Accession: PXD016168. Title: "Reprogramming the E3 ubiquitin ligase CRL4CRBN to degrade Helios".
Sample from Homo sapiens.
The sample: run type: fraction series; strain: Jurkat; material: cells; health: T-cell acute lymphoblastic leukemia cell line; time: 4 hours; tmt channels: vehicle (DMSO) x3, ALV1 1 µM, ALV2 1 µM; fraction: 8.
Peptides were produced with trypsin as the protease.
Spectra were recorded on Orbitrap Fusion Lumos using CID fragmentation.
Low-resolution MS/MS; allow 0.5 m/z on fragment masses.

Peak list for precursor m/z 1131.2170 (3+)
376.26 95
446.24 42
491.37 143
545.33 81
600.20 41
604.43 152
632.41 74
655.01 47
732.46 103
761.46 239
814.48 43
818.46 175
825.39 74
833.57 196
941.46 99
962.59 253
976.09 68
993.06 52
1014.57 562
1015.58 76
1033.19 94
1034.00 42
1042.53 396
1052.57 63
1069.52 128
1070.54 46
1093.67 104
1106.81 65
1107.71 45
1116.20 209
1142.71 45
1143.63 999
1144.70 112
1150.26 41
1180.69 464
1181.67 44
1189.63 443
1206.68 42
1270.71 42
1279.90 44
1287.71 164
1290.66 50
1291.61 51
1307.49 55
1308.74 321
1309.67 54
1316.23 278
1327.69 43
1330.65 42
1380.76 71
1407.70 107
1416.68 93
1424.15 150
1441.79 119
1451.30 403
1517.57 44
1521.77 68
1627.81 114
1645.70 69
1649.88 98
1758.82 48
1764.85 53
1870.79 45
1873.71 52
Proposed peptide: [+229.1629]-SEVSEGPVEPSNWDQNVQSMETQIDK[+229.1629]
Reliability: firm, 99%
Molecular formula: C138[13C]8H229N35[15N]2O53S
Theoretical neutral mass: 3390.6291 Da
Matched intensity: 88%
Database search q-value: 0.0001
Protein: YLP motif-containing protein 1 (YLPM1, P49750)
Residues: 912-937
Species: Homo sapiens
Neutral mass: 3390.629 Da
Order taken from the database: S1-E2, P7-V8, P10-S11
Ions assigned: 376.26 [y1] | 446.24 [b2] | 491.37 [y2] | 545.33 [b3] | 604.43 [y3] | 632.41 [b4] | 655.01 [y9++] | 732.46 [y4] | 761.46 [b5] | 814.48 [b13++] | 818.46 [b6] | 825.39 [y12++] | 833.57 [y5] | 962.59 [y6] | 976.09 [y14++] | 993.06 [b16++] | 1014.57 [b8] | 1015.58 [b8 isotope] | 1033.19 [y15++] | 1042.53 [b17++] | 1093.67 [y7] | 1106.81 [b18++] | 1116.20 [y17-H2O++] | 1143.63 [b9] | 1144.70 [b9 isotope] | 1150.26 [b19++] | 1180.69 [y8] | 1181.67 [y8 isotope] | 1189.63 [y18++] | 1206.68 [b20-H2O++] | 1287.71 [y20++] | 1290.66 [y9-H2O] | 1291.61 [y9-NH3] | 1308.74 [y9] | 1316.23 [y21++] | 1327.69 [b11] | 1330.65 [b22++] | 1380.76 [y22++] | 1407.70 [y10] | 1424.15 [y23++] | 1441.79 [b12] | 1451.30 [b24++] | 1521.77 [y11] | 1627.81 [b13] | 1649.88 [y12] | 1764.85 [y13] | 1870.79 [b15]